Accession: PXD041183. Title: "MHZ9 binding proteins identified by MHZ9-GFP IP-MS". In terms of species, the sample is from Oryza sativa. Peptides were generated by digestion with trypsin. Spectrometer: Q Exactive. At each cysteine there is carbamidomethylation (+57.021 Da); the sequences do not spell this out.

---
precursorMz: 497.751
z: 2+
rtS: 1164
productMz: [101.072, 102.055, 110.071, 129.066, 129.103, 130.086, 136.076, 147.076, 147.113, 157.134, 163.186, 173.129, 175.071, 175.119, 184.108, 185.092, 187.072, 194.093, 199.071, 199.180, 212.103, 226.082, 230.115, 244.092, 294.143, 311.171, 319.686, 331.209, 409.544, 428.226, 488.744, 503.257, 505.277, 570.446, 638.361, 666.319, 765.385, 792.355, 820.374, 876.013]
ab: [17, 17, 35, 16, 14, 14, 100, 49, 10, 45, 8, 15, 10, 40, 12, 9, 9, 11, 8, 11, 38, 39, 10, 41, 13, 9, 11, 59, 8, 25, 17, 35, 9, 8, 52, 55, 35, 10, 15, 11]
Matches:
- QTVYGDGVR (confidence 0.99)
Modified residues: none
Formula: C42H67N13O15
Calculated monoisotopic mass: 993.4880 Da
Matched intensity: 48%
Bond coverage: 5 of 8
Protein match: Phytochrome A (PHYA, Q10DU0)
Protein's organism: Oryza sativa
Peaks accounted for: y1 +R = 175.12 | y3 +GV = 331.21 | y5 +GD = 503.26 | y6 +Y = 666.32 | y7 +V = 765.39 | b2 +QT = 230.12 | b8 = 820.37 | y4-18 = 428.23 | b2-18 = 212.10 | b3-18 = 311.17 | a1 = 101.07 | parent-18^2+ = 488.74 | Imm-Y = 136.08